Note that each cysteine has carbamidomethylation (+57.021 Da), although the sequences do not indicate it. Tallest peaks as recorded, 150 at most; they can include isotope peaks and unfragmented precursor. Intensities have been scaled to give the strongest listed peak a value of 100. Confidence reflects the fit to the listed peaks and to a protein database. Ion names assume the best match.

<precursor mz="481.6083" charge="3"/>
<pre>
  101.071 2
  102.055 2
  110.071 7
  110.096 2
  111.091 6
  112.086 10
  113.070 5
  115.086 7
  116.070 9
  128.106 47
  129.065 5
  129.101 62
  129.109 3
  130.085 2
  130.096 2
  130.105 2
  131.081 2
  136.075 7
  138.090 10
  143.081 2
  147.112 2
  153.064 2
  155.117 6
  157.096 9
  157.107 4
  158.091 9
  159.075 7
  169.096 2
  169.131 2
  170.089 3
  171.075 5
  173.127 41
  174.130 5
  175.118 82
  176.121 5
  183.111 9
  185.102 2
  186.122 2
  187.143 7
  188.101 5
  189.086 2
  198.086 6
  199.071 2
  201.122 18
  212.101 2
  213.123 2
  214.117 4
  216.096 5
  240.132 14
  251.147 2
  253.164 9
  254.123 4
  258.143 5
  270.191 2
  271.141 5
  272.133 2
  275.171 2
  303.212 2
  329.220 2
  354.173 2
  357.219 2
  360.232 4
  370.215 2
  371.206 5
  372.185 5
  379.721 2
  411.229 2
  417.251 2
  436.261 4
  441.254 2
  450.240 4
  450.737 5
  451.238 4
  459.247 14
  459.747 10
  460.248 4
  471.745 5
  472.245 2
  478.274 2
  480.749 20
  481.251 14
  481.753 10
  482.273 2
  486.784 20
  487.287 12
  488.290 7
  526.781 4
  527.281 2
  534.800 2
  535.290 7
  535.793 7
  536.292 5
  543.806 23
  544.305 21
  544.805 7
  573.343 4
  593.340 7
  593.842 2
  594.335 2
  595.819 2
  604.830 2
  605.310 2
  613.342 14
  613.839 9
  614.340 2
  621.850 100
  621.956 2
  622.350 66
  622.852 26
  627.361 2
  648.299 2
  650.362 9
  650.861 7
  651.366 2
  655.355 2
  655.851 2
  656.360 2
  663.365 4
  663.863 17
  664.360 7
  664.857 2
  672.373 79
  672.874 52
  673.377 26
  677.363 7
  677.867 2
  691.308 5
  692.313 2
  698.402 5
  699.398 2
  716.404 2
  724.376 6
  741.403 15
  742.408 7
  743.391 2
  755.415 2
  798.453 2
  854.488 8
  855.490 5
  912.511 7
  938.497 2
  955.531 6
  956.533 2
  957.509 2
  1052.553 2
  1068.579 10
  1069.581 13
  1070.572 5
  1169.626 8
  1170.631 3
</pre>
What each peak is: 175.118 (y1); 303.212 (y2); 360.232 (y3); 379.721 (y6 2+); 436.261 (y7 2+); 486.784 (y8 2+); 543.806 (y9 2+); 593.340 (y10 2+); 621.850 (y11 2+); 672.373 (y12 2+); 201.122 (b2); 258.143 (b3); 955.531 (b9); 157.107 (y1-H2O); 158.091 (y1-NH3); 627.361 (y5-NH3); 741.403 (y6-NH3); 371.206 (y6-NH3 2+); 854.488 (y7-NH3); 1069.581 (y9-NH3); 534.800 (y9-H2O 2+); 535.290 (y9-NH3 2+); 613.342 (y11-NH3 2+); 663.365 (y12-H2O 2+); 663.863 (y12-NH3 2+); 183.111 (b2-H2O); 240.132 (b3-H2O); 938.497 (b9-NH3); 173.127 (a2); 129.101 (internal-GV-CO); 131.081 (internal-TG-CO); 157.096 (internal-GV); 159.075 (internal-TG); 186.122 (internal-GK); 188.101 (internal-NT-CO); 198.086 (internal-NT-H2O); 214.117 (internal-VN); 216.096 (internal-NT); 372.185 (internal-TGVN); 101.071 (Imm-Q); 112.086 (Imm-R-NH3); 174.130 (a2 iso1); 176.121 (y1 iso1); 487.287 (y8 2+ iso1); 535.793 (y9-NH3 2+ iso1); 536.292 (y9-NH3 2+ iso2); 544.305 (y9 2+ iso1); 544.805 (y9 2+ iso2); 593.842 (y10 2+ iso1); 613.839 (y11-NH3 2+ iso1); 614.340 (y11-NH3 2+ iso2); 622.350 (y11 2+ iso1); 622.852 (y11 2+ iso2); 664.360 (y12-NH3 2+ iso1); 664.857 (y12-NH3 2+ iso2); 672.874 (y12 2+ iso1); 673.377 (y12 2+ iso2); 742.408 (y6-NH3 iso1); 855.490 (y7-NH3 iso1); 956.533 (b9 iso1)
Peptide call: VTGVNTINRQGKR
Reliability: 99%
Chemical formula: C59H107N23O19
Intensity explained: 68%
Bond coverage: 11 of 12
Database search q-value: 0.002
Species: Streptomyces coelicolor
Observed mass: 1441.803 Da

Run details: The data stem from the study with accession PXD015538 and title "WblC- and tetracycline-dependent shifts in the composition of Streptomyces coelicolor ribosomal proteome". Derived from Streptomyces coelicolor A3(2). Experimental condition: strain: A3(2); material: 70S ribosome fraction; genotype: wblC deletion mutant; treatment: tetracycline; dose: 0.25 µg/ml; time: 2 h. The digestion used trypsin. Acquired on Q Exactive with HCD.